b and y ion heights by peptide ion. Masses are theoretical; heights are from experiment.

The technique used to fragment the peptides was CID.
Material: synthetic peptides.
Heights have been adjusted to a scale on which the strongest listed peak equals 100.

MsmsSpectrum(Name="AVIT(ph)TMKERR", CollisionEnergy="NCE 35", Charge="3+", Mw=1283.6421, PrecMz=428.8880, mz_array=[166.11, 171.11, 175.12, 284.20, 294.68, 331.22, 360.20, 410.73, 413.20, 501.23, 555.77, 557.78, 588.36, 607.31], intensity_array=[1, 14, 2, 2, 1, 3, 3, 21, 2, 15, 2, 100, 1, 7], annotation=["y2²⁺", "b2", "y1", "b3", "y4²⁺", "y2", "y5²⁺", "y6²⁺", "b7²⁺", "y7²⁺", "b9²⁺", "y8²⁺", "y4", "y9²⁺"])

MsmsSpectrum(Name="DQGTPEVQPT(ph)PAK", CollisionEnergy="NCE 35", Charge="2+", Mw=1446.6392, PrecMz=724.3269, mz_array=[244.09, 301.11, 315.20, 402.16, 496.22, 523.75, 574.27, 593.27, 602.78, 628.26, 666.81, 820.40, 855.38, 949.44, 1046.49, 1147.54, 1204.56, 1301.54], intensity_array=[11, 4, 3, 35, 2, 10, 2, 21, 2, 2, 11, 5, 8, 3, 100, 3, 12, 1], annotation=["b2", "b3", "y3", "b4", "y4", "y9²⁺", "y10²⁺", "y5", "y11²⁺", "b6", "y12²⁺", "y7", "b8", "y8", "y9", "y10", "y11", "b12"])

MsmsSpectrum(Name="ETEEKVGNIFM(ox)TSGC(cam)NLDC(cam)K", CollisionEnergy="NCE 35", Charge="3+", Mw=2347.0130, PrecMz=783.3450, mz_array=[307.14, 405.17, 422.17, 433.68, 477.19, 489.18, 500.75, 527.72, 535.25, 574.29, 601.24, 617.28, 647.80, 649.30, 674.77, 698.33, 716.35, 731.31, 741.84, 770.35, 773.37, 809.33, 816.84, 850.37, 866.35, 887.41, 907.39, 930.43, 953.38, 963.93, 994.95, 1000.49, 1021.45, 1054.43, 1059.47, 1101.46, 1147.56, 1201.46, 1294.60, 1348.53, 1395.65], intensity_array=[19, 3, 27, 2, 7, 3, 3, 10, 8, 7, 19, 7, 12, 19, 51, 29, 14, 14, 19, 12, 20, 17, 22, 7, 100, 5, 7, 14, 41, 31, 17, 15, 29, 46, 31, 15, 7, 24, 3, 5, 2], annotation=["y2", "y6²⁺", "y3", "y7²⁺", "y8²⁺", "b4", "b9²⁺", "y9²⁺", "y4", "b10²⁺", "y10²⁺", "b5", "b11²⁺", "y5", "y11²⁺", "b12²⁺", "b6", "y12²⁺", "b13²⁺", "b14²⁺", "b7", "y6", "y14²⁺", "b15²⁺", "y7", "b8", "b16²⁺", "y16²⁺", "y8", "b17²⁺", "y17²⁺", "b9", "b18²⁺", "y9", "y18²⁺", "b19²⁺", "b10", "y10", "b11", "y11", "b12"])

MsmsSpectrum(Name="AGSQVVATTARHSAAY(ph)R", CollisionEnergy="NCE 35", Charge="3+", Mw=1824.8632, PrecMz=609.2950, mz_array=[216.10, 344.16, 443.22, 470.71, 506.23, 521.79, 542.29, 556.75, 560.22, 590.32, 633.83, 642.80, 647.25, 692.33, 741.86, 784.31, 805.89, 849.41, 877.92], intensity_array=[3, 3, 9, 3, 4, 1, 4, 7, 2, 6, 8, 42, 4, 100, 33, 2, 7, 3, 3], annotation=["b3", "b4", "b5", "y7²⁺", "y8²⁺", "b11²⁺", "b6", "y9²⁺", "y4", "b12²⁺", "b13²⁺", "y11²⁺", "y5", "y12²⁺", "y13²⁺", "y6", "y14²⁺", "y15²⁺", "y16²⁺"])

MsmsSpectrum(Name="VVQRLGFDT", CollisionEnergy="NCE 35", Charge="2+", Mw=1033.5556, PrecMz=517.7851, mz_array=[199.14, 235.09, 327.20, 382.16, 400.74, 418.72, 439.18, 458.26, 468.25, 483.30, 552.27, 596.39, 653.41, 708.37, 800.48, 836.43, 915.50, 935.49], intensity_array=[32, 19, 9, 19, 11, 26, 13, 94, 15, 19, 15, 32, 43, 30, 42, 100, 21, 4], annotation=["b2", "y2", "b3", "y3", "b7²⁺", "y7²⁺", "y4", "b8²⁺", "y8²⁺", "b4", "y5", "b5", "b6", "y6", "b7", "y7", "b8", "y8"])